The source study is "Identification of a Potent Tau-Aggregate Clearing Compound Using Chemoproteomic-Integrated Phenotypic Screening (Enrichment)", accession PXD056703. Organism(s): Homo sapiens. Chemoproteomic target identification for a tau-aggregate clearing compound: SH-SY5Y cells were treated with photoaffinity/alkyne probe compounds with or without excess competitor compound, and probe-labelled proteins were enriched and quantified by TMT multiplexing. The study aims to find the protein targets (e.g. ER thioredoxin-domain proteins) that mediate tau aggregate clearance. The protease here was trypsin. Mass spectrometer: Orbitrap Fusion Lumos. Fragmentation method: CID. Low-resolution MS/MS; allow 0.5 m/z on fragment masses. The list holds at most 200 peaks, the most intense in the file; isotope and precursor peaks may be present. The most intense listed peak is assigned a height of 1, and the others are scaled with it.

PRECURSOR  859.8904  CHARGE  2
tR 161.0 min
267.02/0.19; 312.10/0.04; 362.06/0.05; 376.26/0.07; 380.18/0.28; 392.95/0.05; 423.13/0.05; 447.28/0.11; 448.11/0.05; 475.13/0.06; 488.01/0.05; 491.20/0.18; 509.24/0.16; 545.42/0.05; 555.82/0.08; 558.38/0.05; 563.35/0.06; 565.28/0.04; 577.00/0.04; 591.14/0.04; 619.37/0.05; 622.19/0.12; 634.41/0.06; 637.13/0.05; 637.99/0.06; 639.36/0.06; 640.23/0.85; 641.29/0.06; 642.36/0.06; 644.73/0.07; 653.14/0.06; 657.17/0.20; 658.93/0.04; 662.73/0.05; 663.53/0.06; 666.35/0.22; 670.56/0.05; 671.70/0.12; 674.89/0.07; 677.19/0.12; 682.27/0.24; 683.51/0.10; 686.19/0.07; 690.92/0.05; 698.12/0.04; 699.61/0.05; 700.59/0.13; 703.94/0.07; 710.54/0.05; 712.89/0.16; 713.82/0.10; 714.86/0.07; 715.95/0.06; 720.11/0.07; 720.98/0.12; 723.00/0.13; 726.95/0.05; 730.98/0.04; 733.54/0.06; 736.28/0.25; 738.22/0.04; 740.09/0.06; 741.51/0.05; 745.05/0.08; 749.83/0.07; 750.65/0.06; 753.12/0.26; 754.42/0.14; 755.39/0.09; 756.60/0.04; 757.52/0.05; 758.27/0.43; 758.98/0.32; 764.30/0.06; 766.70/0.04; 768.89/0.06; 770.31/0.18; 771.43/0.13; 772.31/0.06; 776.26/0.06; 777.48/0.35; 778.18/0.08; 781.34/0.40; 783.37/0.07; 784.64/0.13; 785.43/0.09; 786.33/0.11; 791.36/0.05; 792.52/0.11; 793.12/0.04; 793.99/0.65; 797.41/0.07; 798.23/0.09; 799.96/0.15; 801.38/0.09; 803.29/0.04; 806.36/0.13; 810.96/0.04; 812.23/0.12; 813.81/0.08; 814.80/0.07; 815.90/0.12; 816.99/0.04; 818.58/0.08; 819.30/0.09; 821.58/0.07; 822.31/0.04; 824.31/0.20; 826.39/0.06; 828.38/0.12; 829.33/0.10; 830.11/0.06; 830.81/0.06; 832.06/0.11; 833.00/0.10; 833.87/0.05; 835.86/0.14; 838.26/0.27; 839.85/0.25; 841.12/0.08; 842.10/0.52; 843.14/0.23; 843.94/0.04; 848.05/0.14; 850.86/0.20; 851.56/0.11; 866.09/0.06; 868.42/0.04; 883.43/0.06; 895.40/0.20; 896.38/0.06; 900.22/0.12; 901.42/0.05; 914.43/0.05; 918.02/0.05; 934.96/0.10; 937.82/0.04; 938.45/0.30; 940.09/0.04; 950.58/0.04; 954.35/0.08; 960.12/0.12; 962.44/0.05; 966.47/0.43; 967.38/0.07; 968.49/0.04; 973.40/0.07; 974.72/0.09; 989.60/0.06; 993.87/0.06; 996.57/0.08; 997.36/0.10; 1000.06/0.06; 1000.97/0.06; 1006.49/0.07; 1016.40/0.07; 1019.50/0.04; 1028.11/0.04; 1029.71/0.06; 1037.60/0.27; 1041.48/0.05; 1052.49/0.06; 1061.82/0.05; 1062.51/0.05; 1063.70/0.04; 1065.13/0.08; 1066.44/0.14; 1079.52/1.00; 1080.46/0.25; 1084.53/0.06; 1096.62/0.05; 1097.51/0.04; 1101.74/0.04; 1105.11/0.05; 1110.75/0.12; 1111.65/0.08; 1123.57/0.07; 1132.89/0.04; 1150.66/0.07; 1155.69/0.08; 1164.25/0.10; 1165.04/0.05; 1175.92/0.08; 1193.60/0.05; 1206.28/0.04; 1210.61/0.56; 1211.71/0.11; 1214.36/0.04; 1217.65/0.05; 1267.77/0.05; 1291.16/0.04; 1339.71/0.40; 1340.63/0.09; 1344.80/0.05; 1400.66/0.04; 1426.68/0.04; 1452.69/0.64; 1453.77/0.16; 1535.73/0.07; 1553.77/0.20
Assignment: DNHSDIVNAIMELTM[Oxidation] 0.99
PTMs: oxidation on M15 | Formula: C70H115N19O27S2 | Error: +0.7 ppm | Intensity explained: 36% | Bond coverage: 10 of 14 | Species: Homo sapiens | Neutral mass: 1717.766 Da | Residues whose order the peaks leave open: D1-D5
Matched peaks: y2 at 267.02; y3 at 380.18; y4 at 509.24; y5 at 640.23; y7 at 824.31; y8 at 938.45; y9 at 1037.60; y10 at 1150.66; b6 at 682.27; b7 at 781.34; b8 at 895.40; b9 at 966.47; b10 at 1079.52; b11 at 1210.61; b12 at 1339.71; b13 at 1452.69; b14 at 1553.77; b14++ at 777.48; y4-H2O at 491.20; y7-H2O at 806.36; y9-H2O at 1019.50; b7-NH3 at 764.30; b10-NH3 at 1062.51; b11-NH3 at 1193.60; b14-H2O at 1535.73; precursor-H2O++ at 850.86; y5 M+1 at 641.29; b8 M+1 at 896.38; b9 M+1 at 967.38; b10-NH3 M+1 at 1063.70; b10 M+1 at 1080.46; b11 M+1 at 1211.71; b12 M+1 at 1340.63; b13 M+1 at 1453.77